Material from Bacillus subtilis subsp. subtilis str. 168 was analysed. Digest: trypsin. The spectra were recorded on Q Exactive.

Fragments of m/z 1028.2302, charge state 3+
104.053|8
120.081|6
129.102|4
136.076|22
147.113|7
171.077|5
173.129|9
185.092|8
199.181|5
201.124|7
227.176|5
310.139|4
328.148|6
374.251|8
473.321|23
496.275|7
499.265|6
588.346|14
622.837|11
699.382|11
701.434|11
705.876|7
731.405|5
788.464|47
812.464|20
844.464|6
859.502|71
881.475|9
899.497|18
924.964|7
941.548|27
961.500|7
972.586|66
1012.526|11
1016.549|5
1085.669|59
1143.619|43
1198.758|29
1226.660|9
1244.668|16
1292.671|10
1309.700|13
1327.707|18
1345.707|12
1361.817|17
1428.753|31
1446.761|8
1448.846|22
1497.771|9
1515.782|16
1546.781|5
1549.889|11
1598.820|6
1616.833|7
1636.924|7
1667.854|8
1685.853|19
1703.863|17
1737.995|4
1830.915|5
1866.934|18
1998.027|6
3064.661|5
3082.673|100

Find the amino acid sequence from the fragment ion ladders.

The neutral mass is 3081.669 Da for the 3+ precursor at m/z 1028.2302.

In the y series, reading runs from the C-terminus and begins at water plus a proton (19.018):
y1 147.113: +128.095 = K
y3 374.251: +227.138 = a gap (could be A + R, or L/I + N, or Q + V, in either order)
y4 473.321: +99.070 = V
y5 588.346: +115.025 = D
y6 701.434: +113.088 = L/I
y7 788.464: +87.030 = S
y8 859.502: +71.038 = A
y9 972.586: +113.084 = L/I
y10 1085.669: +113.083 = L/I
y11 1198.758: +113.089 = L/I
y12 1361.817: +163.059 = Y
y13 1448.846: +87.029 = S
y14 1549.889: +101.043 = T
y15 1636.924: +87.035 = S
From the last y ion to the intact peptide (MH+): 1445.75 = a gap (residues unknown)

Take a proton (1.007) as the start and read the b series from the N-terminus:
b(n) 499.265: +498.258 = a gap (residues unknown)
b(n) 699.382: +200.117 = a gap (could be L/I + S, or T + V, in either order)
b(n) 812.464: +113.082 = L/I
b(n) 899.497: +87.033 = S
b(n) 1143.619: +244.122 = a gap (could be F + P, or L/I + M, in either order)
b(n) 1244.668: +101.049 = T
b(n) 1345.707: +101.039 = T
b(n) 1446.761: +101.054 = T
b(n) 1998.027: +551.266 = a gap (residues unknown)

Putting the steps together: [gap 498.258][gap 200.117]LS[gap 244.122]TTTSTSYLLLASLDV[gap 227.138]K. This is not a full sequence. Leu and Ile weigh the same, so both are written L.

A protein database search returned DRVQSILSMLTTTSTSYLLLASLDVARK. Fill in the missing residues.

498.258 = DRVQ (calculated 498.255)
200.117 = SI (calculated 200.116)
244.122 = ML (calculated 244.125)
227.138 = AR (calculated 227.138)
Total: 3081.674 Da calculated, 3081.669 Da from the precursor.

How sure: 0.99
Interpreted peaks: 104.05 = imm(M); 129.10 = y1-18; 136.08 = imm(Y); 147.11 = y1; 173.13 = int SI-28; 199.18 = int IL-28; 201.12 = int SI; 227.18 = int IL; 374.25 = y3; 473.32 = y4; 499.27 = b4; 588.35 = y5; 622.84 = b11^2+; 699.38 = b6; 701.43 = y6; 788.46 = y7; 812.46 = b7; 859.50 = y8; 881.48 = b8-18; 899.50 = b8; 972.59 = y9; 1012.53 = b9-18; 1085.67 = y10; 1143.62 = b10; 1198.76 = y11; 1226.66 = b11-18; 1244.67 = b11; 1327.71 = b12-18; 1345.71 = b12; 1361.82 = y12; 1428.75 = b13-18; 1446.76 = b13; 1448.85 = y13; 1515.78 = b14-18; 1549.89 = y14; 1616.83 = b15-18; 1636.92 = y15; 1703.86 = b16-18; 1738.00 = y16; 1866.93 = b17-18; 1998.03 = b18; 3082.67 = parent